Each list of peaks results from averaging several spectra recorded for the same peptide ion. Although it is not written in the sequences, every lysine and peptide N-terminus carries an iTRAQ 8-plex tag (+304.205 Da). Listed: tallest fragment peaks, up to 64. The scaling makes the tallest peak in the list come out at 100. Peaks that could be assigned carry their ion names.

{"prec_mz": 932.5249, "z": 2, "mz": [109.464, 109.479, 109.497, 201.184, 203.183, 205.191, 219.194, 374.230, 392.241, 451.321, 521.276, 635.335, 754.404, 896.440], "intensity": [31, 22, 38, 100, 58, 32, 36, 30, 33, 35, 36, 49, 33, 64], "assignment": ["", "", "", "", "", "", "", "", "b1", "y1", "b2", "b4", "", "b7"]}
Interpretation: SEGGFGGLGSLFK, probability 0.90
Formula: C71[13C]14H134N20[15N]2O24
Monoisotopic mass: 1863.0352 Da
Explained intensity: 36%
Backbone bonds with an ion: 5 of 12
Order taken from the database: F5-G7, L8-F12

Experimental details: Organism(s): Arabidopsis thaliana. The data were collected using HCD fragmentation.